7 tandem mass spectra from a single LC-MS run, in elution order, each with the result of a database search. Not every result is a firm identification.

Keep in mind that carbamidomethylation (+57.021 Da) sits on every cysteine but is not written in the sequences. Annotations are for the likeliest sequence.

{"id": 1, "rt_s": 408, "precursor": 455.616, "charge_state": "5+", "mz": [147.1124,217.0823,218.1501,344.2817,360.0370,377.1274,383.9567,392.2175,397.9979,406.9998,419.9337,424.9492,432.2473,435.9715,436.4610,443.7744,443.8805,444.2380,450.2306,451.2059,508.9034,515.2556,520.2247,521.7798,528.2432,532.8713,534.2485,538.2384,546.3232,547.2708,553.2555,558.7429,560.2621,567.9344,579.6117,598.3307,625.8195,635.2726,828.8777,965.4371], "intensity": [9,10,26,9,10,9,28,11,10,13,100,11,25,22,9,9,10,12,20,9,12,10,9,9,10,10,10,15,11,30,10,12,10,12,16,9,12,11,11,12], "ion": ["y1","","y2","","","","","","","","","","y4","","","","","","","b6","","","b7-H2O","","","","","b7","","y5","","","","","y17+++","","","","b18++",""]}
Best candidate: GGHGAASPSEK(+114.04)GAHPSGGADDVAK
Confidence: 90%
Not ruled out: none found
Modifications: a diglycine remnant of ubiquitin on K11; Theoretical neutral mass: 2273.0421 Da; Bond coverage: 7 of 23; From protein: Cytoskeleton-associated protein 4 (CKAP4, Q07065); Residues the ladder does not order: G1-A6, P8-G18, D21-V22

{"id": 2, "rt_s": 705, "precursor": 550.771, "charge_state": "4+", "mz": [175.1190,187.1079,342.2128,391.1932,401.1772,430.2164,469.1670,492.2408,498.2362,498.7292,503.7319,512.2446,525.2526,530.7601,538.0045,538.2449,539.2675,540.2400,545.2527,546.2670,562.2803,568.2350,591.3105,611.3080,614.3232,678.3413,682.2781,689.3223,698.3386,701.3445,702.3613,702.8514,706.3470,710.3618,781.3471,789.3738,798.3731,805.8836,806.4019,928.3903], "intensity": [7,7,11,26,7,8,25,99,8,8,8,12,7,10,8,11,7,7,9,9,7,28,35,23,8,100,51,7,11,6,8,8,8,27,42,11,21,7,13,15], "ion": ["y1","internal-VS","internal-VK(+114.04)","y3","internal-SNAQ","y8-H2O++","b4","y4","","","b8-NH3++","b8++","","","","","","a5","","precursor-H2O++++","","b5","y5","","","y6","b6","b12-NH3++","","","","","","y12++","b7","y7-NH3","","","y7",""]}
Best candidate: HSEDVNVK(+114.04)VSNAQSVTSER
Confidence: 99%
Not ruled out: none found
Modifications: a diglycine remnant of ubiquitin on K8; Theoretical neutral mass: 2199.0516 Da; Bond coverage: 11 of 18; From protein: Monocarboxylate transporter 2 (SLC16A7, O60669); Residues the ladder does not order: H1-D4, V9-A12, S17-E18

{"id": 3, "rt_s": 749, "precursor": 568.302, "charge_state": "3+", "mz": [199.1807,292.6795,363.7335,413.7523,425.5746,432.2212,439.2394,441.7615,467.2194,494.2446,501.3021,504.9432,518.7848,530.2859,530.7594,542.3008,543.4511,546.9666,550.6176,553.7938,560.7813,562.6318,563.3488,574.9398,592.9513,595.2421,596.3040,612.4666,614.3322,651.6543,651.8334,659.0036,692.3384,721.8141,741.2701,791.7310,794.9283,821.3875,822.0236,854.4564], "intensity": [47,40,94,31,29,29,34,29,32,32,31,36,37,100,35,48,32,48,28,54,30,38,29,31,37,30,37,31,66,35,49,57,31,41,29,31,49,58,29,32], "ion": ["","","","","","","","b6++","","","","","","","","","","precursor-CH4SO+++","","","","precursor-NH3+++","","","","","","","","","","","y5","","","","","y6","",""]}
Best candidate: LREK(+114.04)LQEEM(+15.99)LQR
Confidence: 60%
Not ruled out: none found

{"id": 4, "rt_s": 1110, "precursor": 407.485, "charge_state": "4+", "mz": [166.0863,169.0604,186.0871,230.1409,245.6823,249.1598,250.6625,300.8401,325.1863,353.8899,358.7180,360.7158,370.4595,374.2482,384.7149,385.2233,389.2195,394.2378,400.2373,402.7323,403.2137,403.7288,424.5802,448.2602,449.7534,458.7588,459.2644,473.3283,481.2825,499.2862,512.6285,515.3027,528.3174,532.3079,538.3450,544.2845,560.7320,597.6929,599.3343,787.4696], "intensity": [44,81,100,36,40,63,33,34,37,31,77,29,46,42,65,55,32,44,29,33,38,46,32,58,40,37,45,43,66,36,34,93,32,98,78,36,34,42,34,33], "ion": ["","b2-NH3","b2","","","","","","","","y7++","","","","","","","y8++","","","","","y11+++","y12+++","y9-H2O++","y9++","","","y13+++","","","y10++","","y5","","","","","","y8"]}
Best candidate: GQVAK(+114.04)LEAALGEAKK
Confidence: 99%
Not ruled out: none found
Modifications: a diglycine remnant of ubiquitin on K5; Theoretical neutral mass: 1625.9101 Da; Bond coverage: 8 of 14; From protein: Prelamin-A/C (LMNA, P02545); Residues the ladder does not order: G1-Q2, A9-L10, G11-K15

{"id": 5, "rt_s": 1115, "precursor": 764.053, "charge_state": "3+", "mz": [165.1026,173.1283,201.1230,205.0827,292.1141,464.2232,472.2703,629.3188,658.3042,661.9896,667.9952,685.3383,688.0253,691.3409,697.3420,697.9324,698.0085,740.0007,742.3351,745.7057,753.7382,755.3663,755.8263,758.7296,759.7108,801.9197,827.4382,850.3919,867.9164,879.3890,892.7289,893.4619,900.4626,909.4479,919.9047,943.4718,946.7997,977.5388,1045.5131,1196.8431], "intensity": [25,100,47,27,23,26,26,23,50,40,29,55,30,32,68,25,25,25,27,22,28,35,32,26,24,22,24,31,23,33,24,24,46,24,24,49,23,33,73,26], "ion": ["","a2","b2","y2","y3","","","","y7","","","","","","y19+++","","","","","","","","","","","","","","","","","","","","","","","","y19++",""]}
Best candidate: SLPYGTAMEKAQLK(+114.04)PPATSDA
Confidence: 35%
Not ruled out: SLPYGTAMEK(+114.04)AQLKPPATSDA [25%]
Too few site-determining ions to place the modification firmly.

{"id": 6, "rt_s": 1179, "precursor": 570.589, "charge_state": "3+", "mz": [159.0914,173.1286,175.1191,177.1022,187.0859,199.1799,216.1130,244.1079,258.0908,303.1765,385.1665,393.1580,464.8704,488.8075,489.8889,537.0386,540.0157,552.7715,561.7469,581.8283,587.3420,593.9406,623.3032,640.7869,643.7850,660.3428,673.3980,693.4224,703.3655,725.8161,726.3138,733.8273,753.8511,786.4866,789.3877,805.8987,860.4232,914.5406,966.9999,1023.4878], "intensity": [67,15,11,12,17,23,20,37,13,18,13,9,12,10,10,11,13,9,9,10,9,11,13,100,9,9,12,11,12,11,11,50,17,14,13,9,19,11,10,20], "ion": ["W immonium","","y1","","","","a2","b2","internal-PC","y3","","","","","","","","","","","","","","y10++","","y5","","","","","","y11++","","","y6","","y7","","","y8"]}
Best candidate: GWWPCYAEK(+114.04)DGAR
Confidence: 99%
Not ruled out: none found
Modifications: a diglycine remnant of ubiquitin on K9; Theoretical neutral mass: 1708.7416 Da; Bond coverage: 8 of 12; From protein: Myoferlin (MYOF, Q9NZM1); Residues the ladder does not order: G1-W2, P4-C5, K9-D10, G11-A12

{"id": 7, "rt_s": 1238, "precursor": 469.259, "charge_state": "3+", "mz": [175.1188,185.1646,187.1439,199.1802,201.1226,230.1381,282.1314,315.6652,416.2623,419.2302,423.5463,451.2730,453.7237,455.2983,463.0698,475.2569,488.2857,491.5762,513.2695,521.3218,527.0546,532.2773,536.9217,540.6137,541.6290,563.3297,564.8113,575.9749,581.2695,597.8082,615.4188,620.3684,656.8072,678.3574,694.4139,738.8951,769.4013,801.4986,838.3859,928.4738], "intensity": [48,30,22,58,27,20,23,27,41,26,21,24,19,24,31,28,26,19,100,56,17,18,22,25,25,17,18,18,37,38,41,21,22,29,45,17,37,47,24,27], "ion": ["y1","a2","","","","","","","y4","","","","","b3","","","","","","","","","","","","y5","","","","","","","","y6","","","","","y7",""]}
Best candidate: IVK(+114.04)ICDFGLAR
Confidence: 50%
Not ruled out: LVK(+114.04)ICDFGLAR [50%]
Leucine and isoleucine cannot be told apart here.

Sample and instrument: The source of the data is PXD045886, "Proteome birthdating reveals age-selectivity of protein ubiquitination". Source organism: Homo sapiens. The study develops proteome birthdating, which barcodes proteins by their time of synthesis with NeuCode isotopic lysine labels, to measure turnover and the age distribution of ubiquitinated proteins in human cells. These two runs are vehicle (DMSO) treated replicates. Cell lysis in urea, trypsin or Lys-C digestion (S-Trap), optional Ke-GG antibody enrichment of ubiquitin remnant peptides or high-pH StageTip fractionation; nanoLC C18 120 min gradient on Orbitrap Fusion Lumos, DDA with 500K MS1 for NeuCode quantification. Proteolytic enzyme: trypsin. Run on Orbitrap Fusion Lumos, fragmented with HCD.